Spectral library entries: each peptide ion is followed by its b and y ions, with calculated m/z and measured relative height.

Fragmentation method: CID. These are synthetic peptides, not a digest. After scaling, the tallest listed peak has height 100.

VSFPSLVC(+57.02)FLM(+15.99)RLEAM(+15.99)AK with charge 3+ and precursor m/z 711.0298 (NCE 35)
218.150	1	y2
334.176	1	b3
365.185	1	y3
417.729	1	y7(2+)
431.229	1	b4
436.222	1	y4
491.246	2	y8(2+)
518.261	1	b5
547.788	1	y9(2+)
565.265	1	y5
621.323	1	y10(2+)
678.349	1	y6
701.338	3	y11(2+)
727.370	1	b12(2+)
730.413	1	b7
750.872	5	y12(2+)
783.912	3	b13(2+)
807.414	3	y13(2+)
834.450	2	y7
848.433	1	b14(2+)
850.930	4	y14(2+)
890.444	1	b8
899.457	100	y15(2+)
957.470	1	b16(2+)
972.991	43	y16(2+)
981.486	1	y8
992.988	3	b17(2+)
1016.507	18	y17(2+)
1037.512	1	b9
1094.570	1	y9
1150.597	1	b10
1241.638	1	y10
1401.669	1	y11
1453.733	1	b12
1700.853	1	y14

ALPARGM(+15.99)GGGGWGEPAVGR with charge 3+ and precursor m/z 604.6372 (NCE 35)
175.119	1	y1
185.128	3	b2
232.140	2	y2
250.153	4	y5(2+)
255.163	1	b5(2+)
282.181	1	b3
331.209	1	y3
343.185	1	y7(2+)
353.218	1	b4
385.703	1	b8(2+)
402.246	1	y4
414.213	1	b9(2+)
436.225	3	y8(2+)
442.724	1	b10(2+)
464.735	1	y9(2+)
471.235	2	b11(2+)
493.246	1	y10(2+)
499.299	30	y5
509.319	1	b5
550.268	11	y12(2+)
564.274	29	b12(2+)
566.341	1	b6
592.785	5	b13(2+)
623.785	1	y13(2+)
628.341	3	y6
652.296	1	y14(2+)
657.306	36	b14(2+)
685.363	24	y7
713.376	1	b7
730.347	1	y15(2+)
741.351	1	b16(2+)
765.865	2	y16(2+)
770.398	1	b8
790.886	5	b17(2+)
814.392	100	y17(2+)
819.396	1	b18(2+)
827.419	1	b9
870.934	1	y18(2+)
871.442	2	y8
884.441	1	b10
928.464	1	y9
941.462	3	b11
985.485	1	y10
1042.506	1	y11
1099.528	1	y12
1127.542	1	b12
1184.563	1	b13
1313.606	1	b14

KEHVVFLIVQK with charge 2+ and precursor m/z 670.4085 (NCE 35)
258.145	24	b2
275.171	11	y2
297.174	1	b5(2+)
300.708	1	y5(2+)
370.708	1	b6(2+)
374.240	27	y3
374.242	27	y6(2+)
395.204	15	b3
427.250	2	b7(2+)
473.310	3	y8(2+)
483.792	8	b8(2+)
487.324	26	y4
494.272	36	b4
533.326	14	b9(2+)
541.840	100	y9(2+)
593.341	34	b5
597.356	42	b10(2+)
600.408	23	y5
606.361	48	y10(2+)
740.409	13	b6
747.476	62	y6
846.545	98	y7
853.493	35	b7
945.613	49	y8
966.577	45	b8
1065.646	53	b9
1082.672	42	y9
1193.704	25	b10
1211.715	18	y10